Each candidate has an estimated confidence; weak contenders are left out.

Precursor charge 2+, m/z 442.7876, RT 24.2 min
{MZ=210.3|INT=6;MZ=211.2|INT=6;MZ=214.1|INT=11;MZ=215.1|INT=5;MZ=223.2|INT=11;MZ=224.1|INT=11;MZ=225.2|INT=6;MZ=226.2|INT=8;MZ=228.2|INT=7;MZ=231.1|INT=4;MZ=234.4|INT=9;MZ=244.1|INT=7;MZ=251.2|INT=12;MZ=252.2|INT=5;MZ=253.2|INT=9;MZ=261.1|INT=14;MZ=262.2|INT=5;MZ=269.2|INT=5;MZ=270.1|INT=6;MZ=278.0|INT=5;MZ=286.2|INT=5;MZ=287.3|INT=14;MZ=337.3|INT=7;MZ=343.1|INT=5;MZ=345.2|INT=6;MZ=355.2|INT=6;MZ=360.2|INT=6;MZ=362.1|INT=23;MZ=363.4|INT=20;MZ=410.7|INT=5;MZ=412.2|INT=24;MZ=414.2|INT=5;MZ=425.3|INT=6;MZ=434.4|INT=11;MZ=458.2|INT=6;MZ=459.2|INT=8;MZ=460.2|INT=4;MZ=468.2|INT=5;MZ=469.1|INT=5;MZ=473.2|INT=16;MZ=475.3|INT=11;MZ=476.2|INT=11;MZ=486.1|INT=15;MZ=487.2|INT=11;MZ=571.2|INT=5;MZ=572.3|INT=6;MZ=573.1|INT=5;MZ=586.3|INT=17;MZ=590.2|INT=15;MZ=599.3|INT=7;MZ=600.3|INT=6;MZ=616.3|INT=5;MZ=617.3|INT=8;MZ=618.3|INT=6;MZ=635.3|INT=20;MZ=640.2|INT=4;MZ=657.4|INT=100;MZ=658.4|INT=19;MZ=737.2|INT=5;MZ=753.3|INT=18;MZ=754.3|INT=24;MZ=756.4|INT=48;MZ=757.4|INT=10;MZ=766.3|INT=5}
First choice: KVALLNAR
Assignment confidence: confident
Chemical formula: C39H73N13O10; Error: +0.4 ppm; Explained intensity: 34%; Bond coverage: 5 of 7; Source protein: FMN-dependent NADH:quinone oxidoreductase 1 (azoR1, O35022); Location: 137-144; Protein's organism: Bacillus subtilis; Neutral mass: 883.561 Da; Stretches of unproven order: N6-R8
Ions assigned: 360.2 -> y3 | 473.2 -> y4 | 586.3 -> y5 | 657.4 -> y6 | 756.4 -> y7 | 412.2 -> b4 | 343.1 -> y3-NH3 | 658.4 -> y6 iso1 | 757.4 -> y7 iso1

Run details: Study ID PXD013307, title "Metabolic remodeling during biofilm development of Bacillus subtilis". Source organism: Bacillus subtilis subsp. subtilis NCIB 3610 = ATCC 6051 = DSM 10. Sample details: strain: NCIB 3610; material: pellicle biofilm cells; time: 32 h. Enzyme: trypsin. Fragmentation: HCD. Fragment tolerance: 0.5 m/z.